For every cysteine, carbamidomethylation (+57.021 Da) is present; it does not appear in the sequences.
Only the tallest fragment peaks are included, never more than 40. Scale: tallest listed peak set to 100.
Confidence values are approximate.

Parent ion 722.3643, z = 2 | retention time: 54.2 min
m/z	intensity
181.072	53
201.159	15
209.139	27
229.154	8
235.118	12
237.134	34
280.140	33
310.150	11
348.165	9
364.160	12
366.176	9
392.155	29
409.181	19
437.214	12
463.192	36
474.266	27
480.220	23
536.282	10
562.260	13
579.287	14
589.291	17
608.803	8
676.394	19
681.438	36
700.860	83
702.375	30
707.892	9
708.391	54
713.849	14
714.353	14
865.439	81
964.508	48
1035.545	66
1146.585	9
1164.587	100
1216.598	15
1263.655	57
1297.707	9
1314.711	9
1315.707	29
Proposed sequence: (+43.01)-HVEAVYIDIADR - almost certain
Modifications: carbamylation on the N-terminus
Chemical formula: C63H98N18O21
Share of listed intensity explained: 54%
Backbone bonds with an ion: 8 of 11
Order not fixed by the main ion series: I9-R12
Annotation: b1+ (181.072); b2+ (280.140); b3+ (409.181); y4+ (474.266); b4+ (480.220); b5+ (579.287); y5+ (589.291); y6+ (702.375); precursor-NH3++ (713.849); precursor-NH3++ M+1 (714.353); y7+ (865.439); y8+ (964.508); y9+ (1035.545); y10-H2O+ (1146.585); y10+ (1164.587); y11+ (1263.655)

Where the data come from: The analysed material came from Homo sapiens. Experimental condition: strain: BT-474; material: cultured breast cancer cells; extract: full proteome, hydrophilic strong anion exchange fractionation; fraction: 18. Proteolysis: trypsin. MS/MS fragmentation: HCD.